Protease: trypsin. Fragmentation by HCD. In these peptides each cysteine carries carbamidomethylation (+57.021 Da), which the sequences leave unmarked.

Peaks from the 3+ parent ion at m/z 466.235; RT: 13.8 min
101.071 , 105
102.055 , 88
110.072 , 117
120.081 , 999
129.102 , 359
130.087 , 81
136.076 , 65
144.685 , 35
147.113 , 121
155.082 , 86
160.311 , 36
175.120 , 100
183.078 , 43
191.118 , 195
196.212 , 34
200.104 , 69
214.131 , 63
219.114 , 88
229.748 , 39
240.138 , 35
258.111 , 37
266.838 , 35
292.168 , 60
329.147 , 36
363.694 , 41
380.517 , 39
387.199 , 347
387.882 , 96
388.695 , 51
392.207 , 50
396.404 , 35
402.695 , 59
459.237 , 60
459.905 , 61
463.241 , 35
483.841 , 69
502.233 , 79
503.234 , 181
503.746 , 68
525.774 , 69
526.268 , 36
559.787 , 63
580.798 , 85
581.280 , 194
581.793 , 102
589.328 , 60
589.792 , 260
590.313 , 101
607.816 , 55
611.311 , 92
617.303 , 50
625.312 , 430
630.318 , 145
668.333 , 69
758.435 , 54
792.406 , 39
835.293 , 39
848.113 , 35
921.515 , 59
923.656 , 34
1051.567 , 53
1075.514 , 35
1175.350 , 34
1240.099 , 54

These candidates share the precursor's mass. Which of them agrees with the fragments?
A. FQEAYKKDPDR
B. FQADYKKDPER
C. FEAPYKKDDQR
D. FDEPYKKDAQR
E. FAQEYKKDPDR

Choice E, FAQEYKKDPDR.

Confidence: confident
Annotation: 101.071 = imm Q; 102.055 = imm E; 120.081 = imm F; 136.076 = imm Y; 175.120 = y1; 191.118 = a2; 200.104 = internal AQ; 219.114 = b2; 258.111 = internal QE; 292.168 = internal YK; 329.147 = internal AQE; 387.199 = y3; 502.233 = y4; 525.774 = y8^2; 580.798 = y9-H2O^2; 581.280 = y9-NH3^2; 589.792 = y9^2; 625.312 = y10^2; 630.318 = y5